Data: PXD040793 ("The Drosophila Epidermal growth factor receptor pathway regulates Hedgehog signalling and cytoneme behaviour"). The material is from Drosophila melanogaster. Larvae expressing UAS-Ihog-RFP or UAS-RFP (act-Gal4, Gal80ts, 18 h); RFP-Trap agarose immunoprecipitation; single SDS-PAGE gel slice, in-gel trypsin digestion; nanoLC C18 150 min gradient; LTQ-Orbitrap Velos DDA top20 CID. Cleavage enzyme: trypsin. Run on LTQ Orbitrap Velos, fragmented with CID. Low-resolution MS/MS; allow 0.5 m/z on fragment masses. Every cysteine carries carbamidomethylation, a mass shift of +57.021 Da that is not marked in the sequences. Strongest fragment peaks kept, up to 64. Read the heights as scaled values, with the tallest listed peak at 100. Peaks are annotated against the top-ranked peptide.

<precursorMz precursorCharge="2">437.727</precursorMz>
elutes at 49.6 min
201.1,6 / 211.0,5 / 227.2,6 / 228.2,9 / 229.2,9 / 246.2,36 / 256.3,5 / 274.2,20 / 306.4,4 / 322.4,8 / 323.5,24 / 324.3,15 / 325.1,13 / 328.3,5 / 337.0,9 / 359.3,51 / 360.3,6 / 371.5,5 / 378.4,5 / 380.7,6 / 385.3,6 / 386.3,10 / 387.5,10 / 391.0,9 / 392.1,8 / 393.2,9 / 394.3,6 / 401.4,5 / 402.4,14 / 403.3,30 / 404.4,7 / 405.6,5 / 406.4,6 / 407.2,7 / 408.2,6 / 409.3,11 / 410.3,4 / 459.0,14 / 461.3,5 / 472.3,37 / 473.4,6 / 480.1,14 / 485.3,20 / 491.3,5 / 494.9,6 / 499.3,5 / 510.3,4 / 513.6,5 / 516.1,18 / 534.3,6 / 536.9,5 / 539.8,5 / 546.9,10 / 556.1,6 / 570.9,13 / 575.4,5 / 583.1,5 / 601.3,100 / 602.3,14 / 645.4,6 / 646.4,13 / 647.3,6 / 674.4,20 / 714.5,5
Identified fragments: 246.2 -> a2; 256.3 -> b2-H2O; 274.2 -> b2; 359.3 -> y3; 360.3 -> y3 iso1; 385.3 -> b3-H2O; 403.3 -> b3; 404.4 -> b3 iso1; 472.3 -> y4; 473.4 -> y4 iso1; 601.3 -> y5; 602.3 -> y5 iso1; 714.5 -> y6
Peptide matches: {"CLELPSR": 0.95}
Modifications: only the fixed ones
Formula: C36H63N11O12S
Calculated mass: 873.4378 Da
Share of listed intensity explained: 43%
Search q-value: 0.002